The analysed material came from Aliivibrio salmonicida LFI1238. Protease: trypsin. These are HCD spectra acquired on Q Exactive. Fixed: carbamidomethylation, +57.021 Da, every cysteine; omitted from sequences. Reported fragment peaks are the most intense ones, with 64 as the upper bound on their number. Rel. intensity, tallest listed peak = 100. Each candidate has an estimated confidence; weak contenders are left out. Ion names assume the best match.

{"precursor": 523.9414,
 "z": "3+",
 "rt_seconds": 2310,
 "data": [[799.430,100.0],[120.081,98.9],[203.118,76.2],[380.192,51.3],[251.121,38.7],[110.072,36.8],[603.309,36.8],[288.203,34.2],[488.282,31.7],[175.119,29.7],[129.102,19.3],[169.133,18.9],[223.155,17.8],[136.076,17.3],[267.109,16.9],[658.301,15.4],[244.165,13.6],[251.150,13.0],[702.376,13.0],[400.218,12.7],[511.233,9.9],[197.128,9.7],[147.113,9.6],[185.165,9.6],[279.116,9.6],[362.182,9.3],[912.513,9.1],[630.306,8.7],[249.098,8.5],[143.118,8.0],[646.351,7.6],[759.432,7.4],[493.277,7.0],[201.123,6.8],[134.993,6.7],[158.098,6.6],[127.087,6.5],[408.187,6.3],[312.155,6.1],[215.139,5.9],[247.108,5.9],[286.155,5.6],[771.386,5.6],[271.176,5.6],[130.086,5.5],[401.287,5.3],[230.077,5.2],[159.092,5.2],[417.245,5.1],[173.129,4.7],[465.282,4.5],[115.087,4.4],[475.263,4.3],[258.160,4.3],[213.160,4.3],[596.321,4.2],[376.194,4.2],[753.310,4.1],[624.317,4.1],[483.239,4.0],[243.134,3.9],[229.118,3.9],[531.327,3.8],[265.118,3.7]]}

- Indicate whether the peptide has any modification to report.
  No modification to report.

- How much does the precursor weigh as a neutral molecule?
  Multiplying (m/z − 1.00728) by 3 gives a neutral mass of 1568.802 Da.

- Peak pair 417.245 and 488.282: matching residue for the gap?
  gap=71.037; residue=alanine (A); residue mass=71.037

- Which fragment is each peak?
  175.119 is y1+; 288.203 is y2+; 417.245 is y3+; 488.282 is y4+; 603.309 is y5+; 702.376 is y6+; 799.430 is y7+; 400.218 is y7++; 912.513 is y8+; 646.351 is y11++; 279.116 is b2+; 658.301 is b5+; 771.386 is b6+; 271.176 is y2-NH3+; 251.121 is a2+; 630.306 is a5+; 169.133 is internal PV-CO; 197.128 is internal PV; 215.139 is internal LE-CO; 223.155 is internal HI-CO; 243.134 is internal LE; 249.098 is internal EH-H2O; 251.150 is internal HI; 267.109 is internal EH; 312.155 is internal PVD; 362.182 is internal LEH-H2O; 380.192 is internal LEH; 493.277 is internal LEHI; 511.233 is internal MLEH; 110.072 is Imm-H; 120.081 is Imm-F

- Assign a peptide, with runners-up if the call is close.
  FMLEHIPVDAELR
Confidence: 99%

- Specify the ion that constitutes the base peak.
  The ion at m/z 799.430 is y7+, corresponding to the last 7 residues (PVDAELR), charge 1+.

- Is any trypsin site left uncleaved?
  No.